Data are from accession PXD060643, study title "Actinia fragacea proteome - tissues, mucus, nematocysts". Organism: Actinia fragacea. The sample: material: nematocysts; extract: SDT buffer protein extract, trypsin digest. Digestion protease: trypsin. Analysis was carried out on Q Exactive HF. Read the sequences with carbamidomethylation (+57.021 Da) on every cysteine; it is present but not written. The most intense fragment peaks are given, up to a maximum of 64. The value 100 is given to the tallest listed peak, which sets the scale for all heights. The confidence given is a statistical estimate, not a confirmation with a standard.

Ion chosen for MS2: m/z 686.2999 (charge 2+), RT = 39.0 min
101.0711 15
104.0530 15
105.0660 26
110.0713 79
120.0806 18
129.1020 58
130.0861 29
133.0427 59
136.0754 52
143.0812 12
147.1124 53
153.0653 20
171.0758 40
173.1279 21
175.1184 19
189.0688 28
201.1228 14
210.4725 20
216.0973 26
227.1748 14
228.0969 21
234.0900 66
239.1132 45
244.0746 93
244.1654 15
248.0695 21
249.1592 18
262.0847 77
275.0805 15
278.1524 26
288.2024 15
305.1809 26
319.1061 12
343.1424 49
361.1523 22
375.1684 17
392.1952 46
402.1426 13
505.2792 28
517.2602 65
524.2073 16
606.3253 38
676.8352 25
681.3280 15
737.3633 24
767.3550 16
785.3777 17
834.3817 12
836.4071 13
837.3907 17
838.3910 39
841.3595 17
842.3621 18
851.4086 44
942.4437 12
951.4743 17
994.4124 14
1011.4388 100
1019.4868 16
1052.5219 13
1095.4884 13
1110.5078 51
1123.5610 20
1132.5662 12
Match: CTVCNMTLNMK
Match probability: 99%
Modified residues: only the fixed ones | Error: +2.7 ppm | Share of listed intensity explained: 51% | Cleavages seen: 9 of 10 | Observed mass: 1370.585 Da | Residues whose order the peaks leave open: C1-T2
Fragment assignments:
* 104.0530 = Imm-M
* 129.1020 = y_1-H2O
* 130.0861 = y_1-NH3
* 133.0427 = a_1
* 147.1124 = y_1
* 173.1279 = internal-TV-CO
* 201.1228 = internal-TV
* 234.0900 = a_2
* 244.0746 = b_2-H2O
* 262.0847 = b_2
* 275.0805 = internal-CN
* 278.1524 = y_2
* 343.1424 = b_3-H2O
* 361.1523 = b_3
* 375.1684 = y_3-NH3
* 392.1952 = y_3
* 505.2792 = y_4
* 606.3253 = y_5
* 737.3633 = y_6
* 834.3817 = y_7-NH3
* 851.4086 = y_7
* 994.4124 = y_8-NH3
* 1011.4388 = y_8
* 1110.5078 = y_9